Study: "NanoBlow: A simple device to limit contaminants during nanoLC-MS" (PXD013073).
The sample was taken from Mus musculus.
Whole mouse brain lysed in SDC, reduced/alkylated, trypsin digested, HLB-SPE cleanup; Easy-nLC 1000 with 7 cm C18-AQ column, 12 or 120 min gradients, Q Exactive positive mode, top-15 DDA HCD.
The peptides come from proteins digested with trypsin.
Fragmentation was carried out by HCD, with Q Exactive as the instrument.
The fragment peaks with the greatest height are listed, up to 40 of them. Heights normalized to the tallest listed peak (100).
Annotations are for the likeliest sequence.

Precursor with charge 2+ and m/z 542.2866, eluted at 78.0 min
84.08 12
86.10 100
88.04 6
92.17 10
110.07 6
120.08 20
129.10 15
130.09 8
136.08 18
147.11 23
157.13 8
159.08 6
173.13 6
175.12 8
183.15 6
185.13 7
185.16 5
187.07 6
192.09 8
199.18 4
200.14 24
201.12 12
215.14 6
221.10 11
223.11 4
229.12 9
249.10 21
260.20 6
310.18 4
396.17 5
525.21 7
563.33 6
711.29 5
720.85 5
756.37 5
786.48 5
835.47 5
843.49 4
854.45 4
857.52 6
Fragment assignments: immonium K-NH3 84.08; immonium L/I 86.10; immonium H 110.07; immonium F 120.08; y1-H2O 129.10; y1-NH3 130.09; y1 147.11; a2 221.10; b2 249.10; y2 260.20; b3 396.17; b4 525.21; b5 711.29; y6 835.47
Proposed sequence: [-17.0265]-QHFEWLLK - 99%
Modified residues: cyclisation to pyroglutamate on the N-terminus
Formula: C54H74N12O12
Monoisotopic mass: 1082.5549 Da
Precursor mass error: +3.4 ppm
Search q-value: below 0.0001
Protein match: Prolyl endopeptidase (Prep, Q9QUR6)
Protein positions: 606-613
Species: Mus musculus